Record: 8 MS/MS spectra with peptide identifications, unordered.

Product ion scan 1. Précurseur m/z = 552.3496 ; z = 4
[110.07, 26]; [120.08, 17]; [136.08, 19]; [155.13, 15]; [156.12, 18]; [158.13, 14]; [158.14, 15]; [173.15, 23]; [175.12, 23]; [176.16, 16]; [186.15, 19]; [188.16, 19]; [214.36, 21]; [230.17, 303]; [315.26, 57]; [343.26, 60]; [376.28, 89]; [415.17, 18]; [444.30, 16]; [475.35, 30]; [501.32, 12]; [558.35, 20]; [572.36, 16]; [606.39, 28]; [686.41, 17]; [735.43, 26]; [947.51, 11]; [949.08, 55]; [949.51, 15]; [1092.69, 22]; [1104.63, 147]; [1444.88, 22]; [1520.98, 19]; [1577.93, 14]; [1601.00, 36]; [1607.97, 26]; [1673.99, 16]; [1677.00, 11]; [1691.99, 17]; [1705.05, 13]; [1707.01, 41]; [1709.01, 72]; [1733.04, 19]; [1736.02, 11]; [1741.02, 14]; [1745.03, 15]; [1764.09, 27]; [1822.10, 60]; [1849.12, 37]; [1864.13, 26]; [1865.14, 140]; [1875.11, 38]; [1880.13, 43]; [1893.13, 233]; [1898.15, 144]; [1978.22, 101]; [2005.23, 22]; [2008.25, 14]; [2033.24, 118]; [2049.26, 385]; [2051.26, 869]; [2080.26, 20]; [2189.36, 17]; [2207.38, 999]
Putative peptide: [+229.1629]-ITGANAK[+229.1629]K[+229.1629]EMVK[+229.1629], probability 90%
Labelled peaks:
ion	m/z
cleaved tag	230.17
y1	376.28
b1	343.26
a1	315.26
b9	1601.00
y2	475.35
y3	606.39
y4	735.43
y11	1864.13
y5	1092.69
y7	1520.98
b5	686.41
b2	444.30
b4	572.36
b3	501.32

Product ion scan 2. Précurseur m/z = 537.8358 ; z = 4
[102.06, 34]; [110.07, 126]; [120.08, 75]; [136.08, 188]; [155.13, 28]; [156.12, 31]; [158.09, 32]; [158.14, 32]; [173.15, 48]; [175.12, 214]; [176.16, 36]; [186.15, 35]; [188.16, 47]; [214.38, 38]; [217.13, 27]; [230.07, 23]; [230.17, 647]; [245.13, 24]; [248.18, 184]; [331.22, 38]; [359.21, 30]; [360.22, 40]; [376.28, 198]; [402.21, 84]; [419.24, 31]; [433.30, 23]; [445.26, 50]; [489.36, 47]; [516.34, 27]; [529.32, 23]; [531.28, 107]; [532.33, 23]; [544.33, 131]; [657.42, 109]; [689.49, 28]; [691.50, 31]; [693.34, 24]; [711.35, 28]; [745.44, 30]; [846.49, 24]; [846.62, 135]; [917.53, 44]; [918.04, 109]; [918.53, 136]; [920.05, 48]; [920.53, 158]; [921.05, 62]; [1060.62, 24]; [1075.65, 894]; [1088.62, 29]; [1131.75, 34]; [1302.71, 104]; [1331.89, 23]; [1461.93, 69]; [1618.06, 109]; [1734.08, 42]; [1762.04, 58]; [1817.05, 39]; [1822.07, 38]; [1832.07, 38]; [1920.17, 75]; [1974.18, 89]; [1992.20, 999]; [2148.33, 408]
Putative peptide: [+229.1629]-WDEK[+229.1629]AVDK[+229.1629]LK[+229.1629], probability 90%
Labelled peaks:
ion	m/z
cleaved tag	230.17
precursor	2148.33
y1	376.28
y3	846.62
y8	1618.06
b2	531.28
b7	1302.71
y2	489.36
imm(E)	102.06
y6	1131.75
b5	1088.62
a5	1060.62

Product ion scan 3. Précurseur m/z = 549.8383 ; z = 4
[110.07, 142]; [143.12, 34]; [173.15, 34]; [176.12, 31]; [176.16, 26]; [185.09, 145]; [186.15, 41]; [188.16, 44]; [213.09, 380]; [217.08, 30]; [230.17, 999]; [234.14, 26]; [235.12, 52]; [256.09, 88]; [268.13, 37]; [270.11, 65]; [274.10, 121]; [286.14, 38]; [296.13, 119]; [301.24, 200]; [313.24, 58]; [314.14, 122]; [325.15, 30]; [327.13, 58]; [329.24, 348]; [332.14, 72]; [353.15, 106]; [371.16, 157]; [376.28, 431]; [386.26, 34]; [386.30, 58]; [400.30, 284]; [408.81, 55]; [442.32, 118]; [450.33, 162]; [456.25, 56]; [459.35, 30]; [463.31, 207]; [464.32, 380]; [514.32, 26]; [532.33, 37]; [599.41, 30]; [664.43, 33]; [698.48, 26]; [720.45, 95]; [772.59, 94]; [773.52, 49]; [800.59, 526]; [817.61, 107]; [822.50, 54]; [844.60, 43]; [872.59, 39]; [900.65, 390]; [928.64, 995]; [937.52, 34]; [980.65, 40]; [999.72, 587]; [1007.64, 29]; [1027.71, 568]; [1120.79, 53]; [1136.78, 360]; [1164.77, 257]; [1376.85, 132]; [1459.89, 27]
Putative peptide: [+229.1629]-VLK[+229.1629]QVHPDTGISSK[+229.1629], probability 99%
Labelled peaks:
ion	m/z
cleaved tag	230.17
y1	376.28
b4²⁺	464.32
b1	329.24
b3²⁺	400.30
y2	463.31
a1	301.24
internal-PDTG	371.16
imm(H)	110.07
internal-PDT	314.14
internal-DTG	274.10
internal-PDT-H2O	296.13
b2	442.32
y5	720.45
internal-DTG-H2O	256.09
y3-H2O	532.33
internal-LK[+229.1629]Q	599.41
internal-LK[+229.1629]QV	698.48

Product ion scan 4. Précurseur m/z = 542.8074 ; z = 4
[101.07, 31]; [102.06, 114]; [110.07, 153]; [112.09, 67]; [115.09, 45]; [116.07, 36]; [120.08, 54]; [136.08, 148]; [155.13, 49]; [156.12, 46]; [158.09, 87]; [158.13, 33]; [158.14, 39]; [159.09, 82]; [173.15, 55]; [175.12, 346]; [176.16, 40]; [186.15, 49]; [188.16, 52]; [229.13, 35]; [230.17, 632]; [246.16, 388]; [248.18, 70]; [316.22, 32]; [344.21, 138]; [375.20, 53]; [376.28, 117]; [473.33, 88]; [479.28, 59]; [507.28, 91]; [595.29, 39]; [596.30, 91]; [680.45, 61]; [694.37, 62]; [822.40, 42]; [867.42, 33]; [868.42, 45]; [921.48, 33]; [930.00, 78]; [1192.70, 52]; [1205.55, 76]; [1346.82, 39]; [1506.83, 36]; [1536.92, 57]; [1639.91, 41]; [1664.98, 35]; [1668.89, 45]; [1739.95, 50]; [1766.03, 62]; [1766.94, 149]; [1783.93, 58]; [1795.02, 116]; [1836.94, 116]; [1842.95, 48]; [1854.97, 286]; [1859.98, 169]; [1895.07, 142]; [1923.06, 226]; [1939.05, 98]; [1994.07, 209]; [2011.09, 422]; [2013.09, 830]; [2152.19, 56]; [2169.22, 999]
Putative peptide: [+229.1629]-NYWEK[+229.1629]K[+229.1629]QEEAR, probability 99%
Labelled peaks:
ion	m/z
cleaved tag	230.17
y2	246.16
y1	175.12
b9	1923.06
imm(Y)	136.08
a9	1895.07
b1	344.21
imm(E)	102.06
b2	507.28
y1-NH3	158.09
imm(W)	159.09
imm(R-NH3)	112.09
a2	479.28
b6	1536.92
y3	375.20
b4	822.40
y7	1346.82
b7	1664.98
y2-NH3	229.13
a1	316.22
imm(Q)	101.07

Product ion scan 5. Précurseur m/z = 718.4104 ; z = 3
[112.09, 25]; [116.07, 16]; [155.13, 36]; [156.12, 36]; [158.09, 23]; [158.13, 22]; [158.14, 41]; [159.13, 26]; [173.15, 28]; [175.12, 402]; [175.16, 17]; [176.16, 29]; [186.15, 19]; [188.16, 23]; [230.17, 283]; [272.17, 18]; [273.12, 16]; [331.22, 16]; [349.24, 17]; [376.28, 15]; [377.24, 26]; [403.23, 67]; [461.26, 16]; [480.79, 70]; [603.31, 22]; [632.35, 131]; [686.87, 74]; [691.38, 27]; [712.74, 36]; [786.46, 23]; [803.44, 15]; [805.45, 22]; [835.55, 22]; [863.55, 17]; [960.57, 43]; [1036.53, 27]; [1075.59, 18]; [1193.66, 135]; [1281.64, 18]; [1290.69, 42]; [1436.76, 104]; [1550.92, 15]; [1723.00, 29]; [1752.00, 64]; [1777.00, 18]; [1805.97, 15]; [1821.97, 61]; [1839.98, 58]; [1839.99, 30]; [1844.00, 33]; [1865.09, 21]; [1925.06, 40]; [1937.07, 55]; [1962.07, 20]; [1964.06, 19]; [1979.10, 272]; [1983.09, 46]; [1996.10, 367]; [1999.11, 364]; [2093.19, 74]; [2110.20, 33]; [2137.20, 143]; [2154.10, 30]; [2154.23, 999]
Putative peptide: [+229.1629]-FK[+229.1629]ETNDK[+229.1629]AELDR, probability 99%
Labelled peaks:
ion	m/z
y1	175.12
cleaved tag	230.17
b11	1979.10
b6	1193.66
y6²⁺	480.79
y3	403.23
y6	960.57
y9	1290.69
b1	377.24
imm(R-NH3)	112.09
y1-NH3	158.09
y5	603.31
a3	835.55
b11-NH3	1962.07
y11	1777.00
y7	1075.59
b3	863.55
a1	349.24
y2-NH3	273.12
b7	1550.92

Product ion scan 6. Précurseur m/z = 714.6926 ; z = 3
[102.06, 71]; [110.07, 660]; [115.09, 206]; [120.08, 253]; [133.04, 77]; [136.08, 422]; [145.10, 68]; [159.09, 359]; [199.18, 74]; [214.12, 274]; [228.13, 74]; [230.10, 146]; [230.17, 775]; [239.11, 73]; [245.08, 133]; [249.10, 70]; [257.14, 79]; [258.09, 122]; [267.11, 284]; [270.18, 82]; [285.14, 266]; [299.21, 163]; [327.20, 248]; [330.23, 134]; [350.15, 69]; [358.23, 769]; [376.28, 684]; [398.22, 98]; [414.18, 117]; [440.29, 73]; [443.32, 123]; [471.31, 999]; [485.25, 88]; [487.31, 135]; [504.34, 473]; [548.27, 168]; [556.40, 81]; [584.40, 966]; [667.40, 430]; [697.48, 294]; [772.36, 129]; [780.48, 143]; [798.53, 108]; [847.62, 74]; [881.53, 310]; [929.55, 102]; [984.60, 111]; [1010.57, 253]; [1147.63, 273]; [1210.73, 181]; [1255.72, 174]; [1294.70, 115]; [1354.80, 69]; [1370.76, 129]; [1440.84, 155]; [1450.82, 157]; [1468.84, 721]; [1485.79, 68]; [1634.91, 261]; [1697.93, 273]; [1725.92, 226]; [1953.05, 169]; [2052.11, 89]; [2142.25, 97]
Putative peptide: [+42.0106]-AEDWLDC[+57.0215]PALGPGWK[+229.1629]R, probability 90%
Labelled peaks:
ion	m/z
cleaved tag	230.17
imm(W)	159.09
y9	1210.73
y10	1370.76
y6	929.55
imm(C(cam))	133.04
imm(E)	102.06
y11	1485.79

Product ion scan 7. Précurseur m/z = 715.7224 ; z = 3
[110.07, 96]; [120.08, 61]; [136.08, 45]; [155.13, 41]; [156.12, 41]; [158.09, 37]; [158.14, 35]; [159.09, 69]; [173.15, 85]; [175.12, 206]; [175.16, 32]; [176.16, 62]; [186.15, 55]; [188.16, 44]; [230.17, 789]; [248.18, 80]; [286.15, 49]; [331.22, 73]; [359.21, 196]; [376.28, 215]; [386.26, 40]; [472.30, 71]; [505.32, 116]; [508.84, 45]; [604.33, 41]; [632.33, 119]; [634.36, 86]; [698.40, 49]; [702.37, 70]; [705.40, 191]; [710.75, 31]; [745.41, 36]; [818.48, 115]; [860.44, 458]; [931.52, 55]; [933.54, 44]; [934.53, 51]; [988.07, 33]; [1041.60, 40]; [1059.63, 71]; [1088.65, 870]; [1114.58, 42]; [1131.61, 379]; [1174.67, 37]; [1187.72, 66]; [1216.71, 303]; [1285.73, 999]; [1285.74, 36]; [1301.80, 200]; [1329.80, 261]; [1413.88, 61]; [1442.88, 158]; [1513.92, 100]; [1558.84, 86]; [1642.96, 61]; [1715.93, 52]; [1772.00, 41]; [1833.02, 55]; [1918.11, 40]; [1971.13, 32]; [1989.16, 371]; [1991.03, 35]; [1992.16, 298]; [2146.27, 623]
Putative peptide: [+229.1629]-ELC[+57.0215]LDPK[+229.1629]ENWVQR, probability 98%
Labelled peaks:
ion	m/z
y8	1285.73
cleaved tag	230.17
b5	860.44
y1	175.12
b1	359.21
b3	632.33
y8-H2O²⁺	634.36
a1	331.22
b2	472.30
y5	702.37
imm(W)	159.09
internal-PK[+229.1629]EN	698.40
y2-NH3	286.15
a3	604.33
y1-NH3	158.09
b4	745.41

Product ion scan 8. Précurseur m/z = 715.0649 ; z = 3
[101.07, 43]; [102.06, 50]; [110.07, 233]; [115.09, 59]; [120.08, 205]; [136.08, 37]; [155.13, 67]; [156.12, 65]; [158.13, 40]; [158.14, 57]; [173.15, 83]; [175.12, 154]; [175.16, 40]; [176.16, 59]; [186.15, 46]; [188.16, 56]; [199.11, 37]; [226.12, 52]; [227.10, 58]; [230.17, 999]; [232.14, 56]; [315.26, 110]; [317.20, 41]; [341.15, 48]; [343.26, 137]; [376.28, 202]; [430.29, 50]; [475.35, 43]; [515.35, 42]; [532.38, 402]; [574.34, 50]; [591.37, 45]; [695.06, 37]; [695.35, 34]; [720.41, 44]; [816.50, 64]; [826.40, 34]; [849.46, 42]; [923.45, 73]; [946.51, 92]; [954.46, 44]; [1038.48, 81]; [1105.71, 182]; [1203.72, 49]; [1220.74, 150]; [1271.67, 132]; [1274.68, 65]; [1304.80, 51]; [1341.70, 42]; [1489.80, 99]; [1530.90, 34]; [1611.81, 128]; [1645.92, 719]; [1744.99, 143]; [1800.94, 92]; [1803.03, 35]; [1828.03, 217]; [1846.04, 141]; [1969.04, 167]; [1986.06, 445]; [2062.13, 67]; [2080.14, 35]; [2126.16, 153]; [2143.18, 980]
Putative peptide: [+229.1629]-ISFC[+57.0215]ADDK[+229.1629]TDK[+229.1629]R, probability 99%
Labelled peaks:
ion	m/z
cleaved tag	230.17
precursor	2143.18
y2	532.38
imm(F)	120.08
y5	1105.71
y1	175.12
y6	1220.74
b1	343.26
b10	1611.81
a1	315.26
y11	1800.94
b7	1038.48
b6	923.45
b2	430.29
internal-DK[+229.1629]T	574.34
y6-NH3	1203.72
y2-NH3	515.35

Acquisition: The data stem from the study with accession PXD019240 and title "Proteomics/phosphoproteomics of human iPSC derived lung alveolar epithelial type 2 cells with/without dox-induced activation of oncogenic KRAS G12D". The material is from Homo sapiens. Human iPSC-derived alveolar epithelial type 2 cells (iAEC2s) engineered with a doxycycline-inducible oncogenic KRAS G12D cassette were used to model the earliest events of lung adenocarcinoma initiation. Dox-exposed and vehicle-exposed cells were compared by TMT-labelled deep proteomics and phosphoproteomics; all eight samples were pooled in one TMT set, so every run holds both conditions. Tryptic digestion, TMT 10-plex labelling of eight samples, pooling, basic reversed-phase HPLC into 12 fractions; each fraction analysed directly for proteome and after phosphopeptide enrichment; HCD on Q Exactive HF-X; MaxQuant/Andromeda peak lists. The protein sample was treated with trypsin for digestion. Tandem mass spectra were obtained on Q Exactive HF-X. These are deconvoluted peaks, so an ion of higher charge, the precursor included, can appear at its 1+ m/z.